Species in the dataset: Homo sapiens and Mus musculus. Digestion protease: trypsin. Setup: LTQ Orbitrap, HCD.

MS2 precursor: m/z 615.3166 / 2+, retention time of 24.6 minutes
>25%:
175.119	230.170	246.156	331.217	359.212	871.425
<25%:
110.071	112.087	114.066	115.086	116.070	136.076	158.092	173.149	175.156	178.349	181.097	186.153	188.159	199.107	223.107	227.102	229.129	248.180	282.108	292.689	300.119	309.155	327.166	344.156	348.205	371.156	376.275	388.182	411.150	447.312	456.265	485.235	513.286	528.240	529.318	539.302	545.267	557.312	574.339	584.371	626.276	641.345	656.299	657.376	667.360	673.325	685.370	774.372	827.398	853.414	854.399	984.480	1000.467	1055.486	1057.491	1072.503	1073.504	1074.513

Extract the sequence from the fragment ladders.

The precursor ion (m/z 615.3166, charge 2+) has a neutral mass of 1228.619 Da.

The y-ion series, read from the C-terminus, with a start of 19.018 (water plus a proton):
y1 175.119: +156.101 = R
y2 246.156: +71.037 = A
y? 545.267: +299.111 = an unresolved gap
y? 673.325: +128.058 = Q
y? 774.372: +101.047 = T
y? 871.425: +97.053 = P
MH+ - last y ion: 358.20 = E with the terminal +229.16

b series, read from the N-terminus, starting from a proton (1.007):
b1 359.212: +358.205 = E with the terminal +229.16
b2 456.265: +97.053 = P
b3 557.312: +101.047 = T
b4 685.370: +128.058 = Q
b? 984.480: +299.110 = an unresolved gap
From the last b ion to the whole peptide (MH+ - H2O): 227.14 = a gap that could be A + R, or L/I + N, or Q + V

Partial sequence: [TMT6plex]-EPTQ<299.110>AR.

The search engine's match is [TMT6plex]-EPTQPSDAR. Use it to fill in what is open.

299.110 = PSD (calculated 299.112)
Whole peptide: calculated 1228.625 Da, measured 1228.619.

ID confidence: 99%
Explained peaks: [(112.09, "imm. R-NH3"), (158.09, "y1-NH3"), (175.12, "y1"), (181.10, "internal PT-H2O"), (199.11, "internal PT"), (229.13, "y2-NH3"), (230.17, "tag ion"), (246.16, "y2"), (282.11, "internal PSD-H2O"), (300.12, "internal PSD"), (309.16, "internal PTQ-H2O"), (327.17, "internal PTQ"), (331.22, "a1"), (344.16, "y3-NH3"), (359.21, "b1"), (371.16, "internal PSDA"), (456.27, "b2"), (528.24, "y5-NH3"), (529.32, "a3"), (539.30, "b3-H2O"), (545.27, "y5"), (557.31, "b3"), (626.28, "internal PTQPSD"), (656.30, "y6-NH3"), (657.38, "a4"), (667.36, "b4-H2O"), (673.33, "y6"), (685.37, "b4"), (774.37, "y7"), (853.41, "y8-H2O"), (854.40, "y8-NH3"), (871.43, "y8"), (984.48, "b7")]